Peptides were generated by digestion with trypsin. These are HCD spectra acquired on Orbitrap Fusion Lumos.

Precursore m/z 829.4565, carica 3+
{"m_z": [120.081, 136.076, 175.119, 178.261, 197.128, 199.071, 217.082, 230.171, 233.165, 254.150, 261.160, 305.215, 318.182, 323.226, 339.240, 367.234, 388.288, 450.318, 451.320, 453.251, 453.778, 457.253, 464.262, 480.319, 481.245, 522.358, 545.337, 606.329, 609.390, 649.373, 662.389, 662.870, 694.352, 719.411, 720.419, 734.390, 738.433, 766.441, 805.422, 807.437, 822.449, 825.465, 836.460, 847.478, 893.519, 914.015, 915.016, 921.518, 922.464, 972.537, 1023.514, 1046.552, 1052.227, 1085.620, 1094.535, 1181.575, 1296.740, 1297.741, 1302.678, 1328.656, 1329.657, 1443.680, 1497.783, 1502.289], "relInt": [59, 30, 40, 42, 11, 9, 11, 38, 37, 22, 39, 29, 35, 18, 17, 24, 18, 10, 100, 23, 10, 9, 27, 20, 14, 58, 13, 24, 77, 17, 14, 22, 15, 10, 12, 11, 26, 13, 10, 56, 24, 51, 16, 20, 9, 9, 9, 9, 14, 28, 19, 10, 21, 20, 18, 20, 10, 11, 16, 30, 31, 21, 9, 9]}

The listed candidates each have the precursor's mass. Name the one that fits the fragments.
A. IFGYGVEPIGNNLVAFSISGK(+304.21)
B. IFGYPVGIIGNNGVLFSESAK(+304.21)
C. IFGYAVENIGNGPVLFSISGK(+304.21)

B (IFGYPVGIIGNNGVLFSESAK(+304.21)). Series b and y, matched ions: 4 for A, 13 for B and 4 for C.

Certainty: 0.99
Annotation: 120.081 immonium F; 136.076 immonium Y; 197.128 int(PV); 199.071 int(SE-H2O); 217.082 int(SE); 233.165 a2; 254.150 int(PVG); 261.160 b2; 305.215 intact tag; 318.182 b3; 367.234 int(PVGI); 451.320 y1; 453.251 a4; 480.319 int(PVGII); 481.245 b4; 522.358 y2; 609.390 y3; 720.419 y4-H2O; 734.390 b7; 738.433 y4; 825.465 y5; 847.478 b8; 972.537 y6; 1085.620 y7; 1302.678 b13